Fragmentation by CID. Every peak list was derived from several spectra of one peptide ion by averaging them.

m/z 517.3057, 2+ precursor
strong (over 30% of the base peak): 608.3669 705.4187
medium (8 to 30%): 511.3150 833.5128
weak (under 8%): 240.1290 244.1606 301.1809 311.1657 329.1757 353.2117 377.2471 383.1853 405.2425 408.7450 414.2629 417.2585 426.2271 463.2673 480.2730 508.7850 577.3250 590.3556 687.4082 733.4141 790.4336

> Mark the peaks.
m/z 244.1606: y2 +PK
m/z 301.1809: y3 +G
m/z 414.2629: y4 +I
m/z 511.3150: y5 +P
m/z 608.3669: y6 +P
m/z 705.4187: y7 +P
m/z 353.2117: y7++
m/z 833.5128: y8 +K
m/z 417.2585: y8++
m/z 329.1757: b3 +AEK
m/z 426.2271: b4 +P
m/z 733.4141: b7 +PPI
m/z 790.4336: b8 +G
m/z 408.7450: y8-NH3++
m/z 311.1657: b3-H2O
m/z 508.7850: parent-NH3++
m/z 405.2425: int. PPPI

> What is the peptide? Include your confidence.
AEKPPPIGPK, probability 0.99

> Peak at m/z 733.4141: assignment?
Peak m/z 733.4141 -> b7: the first 7 residues (AEKPPPI), charge 1+.

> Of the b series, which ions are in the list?
b3, b4, b7 and b8.

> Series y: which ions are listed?
y2, y3, y4, y5, y6, y7 and y8.